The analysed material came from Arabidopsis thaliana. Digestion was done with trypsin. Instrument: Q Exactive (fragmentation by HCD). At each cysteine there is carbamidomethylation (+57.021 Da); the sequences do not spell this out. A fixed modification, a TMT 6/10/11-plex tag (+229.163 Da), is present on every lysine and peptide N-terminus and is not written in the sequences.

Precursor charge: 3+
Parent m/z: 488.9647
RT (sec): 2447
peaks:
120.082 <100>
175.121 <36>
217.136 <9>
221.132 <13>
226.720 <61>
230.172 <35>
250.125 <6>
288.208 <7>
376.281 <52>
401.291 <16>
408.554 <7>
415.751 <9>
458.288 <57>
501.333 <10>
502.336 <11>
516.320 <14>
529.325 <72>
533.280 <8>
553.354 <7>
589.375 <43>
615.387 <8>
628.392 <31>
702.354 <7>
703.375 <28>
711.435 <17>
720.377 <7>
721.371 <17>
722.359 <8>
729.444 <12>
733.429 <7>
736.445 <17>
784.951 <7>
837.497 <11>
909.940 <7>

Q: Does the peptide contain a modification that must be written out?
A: Nope.

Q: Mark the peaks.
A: y1 175.121; y2 288.208; y3 401.291; y5 589.375; y6 736.445; y7 837.497; b2 458.288; b3 529.325; b4 628.392; b5 729.444; b5-H2O 711.435; a3 501.333; immonium F 120.082; whole tag 230.172

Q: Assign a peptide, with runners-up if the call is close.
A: IDAVTFSTLIR
Posterior probability: 99%